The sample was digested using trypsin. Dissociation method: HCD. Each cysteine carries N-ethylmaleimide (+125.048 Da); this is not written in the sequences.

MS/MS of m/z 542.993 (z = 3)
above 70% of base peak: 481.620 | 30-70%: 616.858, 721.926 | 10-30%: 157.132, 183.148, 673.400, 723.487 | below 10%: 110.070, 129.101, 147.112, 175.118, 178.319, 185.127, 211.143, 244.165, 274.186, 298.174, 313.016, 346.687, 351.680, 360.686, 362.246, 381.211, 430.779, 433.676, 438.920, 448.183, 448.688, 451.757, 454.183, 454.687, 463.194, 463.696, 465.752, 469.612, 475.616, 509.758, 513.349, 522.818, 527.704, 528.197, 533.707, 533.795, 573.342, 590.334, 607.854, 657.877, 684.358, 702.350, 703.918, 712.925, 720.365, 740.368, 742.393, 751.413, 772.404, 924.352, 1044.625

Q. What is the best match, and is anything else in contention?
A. ALPLSTPSHPLPIRK - 99%

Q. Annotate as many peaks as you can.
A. 110.070 (H immonium), 129.101 (y1-H2O), 147.112 (y1), 157.132 (a2), 183.148 (int(LP-CO)), 185.127 (b2), 211.143 (int(LP)), 298.174 (int(PLS)), 362.246 (y6^2+), 430.779 (y7^2+), 481.620 (y13^3+), 513.349 (y4), 522.818 (y9^2+), 573.342 (y10^2+), 607.854 (y11-H2O^2+), 616.858 (y11^2+), 673.400 (y12^2+), 712.925 (y13-H2O^2+), 721.926 (y13^2+), 723.487 (y6), 1044.625 (y9)